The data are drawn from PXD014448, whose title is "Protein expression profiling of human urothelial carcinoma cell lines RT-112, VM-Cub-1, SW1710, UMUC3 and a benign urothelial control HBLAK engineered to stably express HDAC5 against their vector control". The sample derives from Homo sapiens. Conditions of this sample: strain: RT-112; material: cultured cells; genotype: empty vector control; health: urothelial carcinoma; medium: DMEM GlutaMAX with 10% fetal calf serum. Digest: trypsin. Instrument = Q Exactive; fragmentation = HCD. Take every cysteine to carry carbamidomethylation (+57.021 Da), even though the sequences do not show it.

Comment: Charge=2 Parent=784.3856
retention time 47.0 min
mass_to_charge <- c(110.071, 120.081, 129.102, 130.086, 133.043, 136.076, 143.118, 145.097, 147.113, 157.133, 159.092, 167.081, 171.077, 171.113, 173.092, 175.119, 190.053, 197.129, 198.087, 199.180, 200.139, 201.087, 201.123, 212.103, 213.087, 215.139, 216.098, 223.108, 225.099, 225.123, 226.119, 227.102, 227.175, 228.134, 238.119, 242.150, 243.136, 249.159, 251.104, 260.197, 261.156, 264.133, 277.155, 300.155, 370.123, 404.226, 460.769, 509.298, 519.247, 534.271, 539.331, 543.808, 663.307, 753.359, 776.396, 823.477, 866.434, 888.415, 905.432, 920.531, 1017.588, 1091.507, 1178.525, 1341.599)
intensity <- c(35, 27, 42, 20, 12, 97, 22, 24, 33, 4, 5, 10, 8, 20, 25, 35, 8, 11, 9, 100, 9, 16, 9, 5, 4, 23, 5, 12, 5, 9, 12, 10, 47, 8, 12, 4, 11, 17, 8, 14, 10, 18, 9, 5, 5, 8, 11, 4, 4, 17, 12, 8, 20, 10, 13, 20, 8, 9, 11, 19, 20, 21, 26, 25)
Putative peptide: IIYSGEELECNLK [almost certain]
PTMs: only the fixed ones | Chemical formula: C68H110N16O24S | Precursor mass error: -2.1 ppm | Bond coverage: 9 of 12 | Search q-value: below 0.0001 | From protein: Fibronectin type III domain-containing protein 3B (FNDC3B, Q53EP0) | Location: 331-343 | Measured neutral mass: 1566.757 Da
Fragment assignments: 129.10 [y(1)-H2O], 130.09 [y(1)-NH3], 133.04 [imm(C(cam))], 136.08 [imm(Y)], 147.11 [y(1)], 199.18 [a(2)], 200.14 [NL-CO internal], 215.14 [EL-CO internal], 223.11 [YS-CO internal], 225.12 [EL-H2O internal], 227.18 [b(2)], 228.13 [NL internal], 243.14 [EL internal], 249.16 [IY-CO internal], 251.10 [YS internal], 260.20 [y(2)], 277.16 [IY internal], 534.27 [y(4)], 663.31 [y(5)], 776.40 [y(6)], 888.42 [y(7)-NH3], 905.43 [y(7)], 1091.51 [y(9)], 1178.53 [y(10)], 1341.60 [y(11)]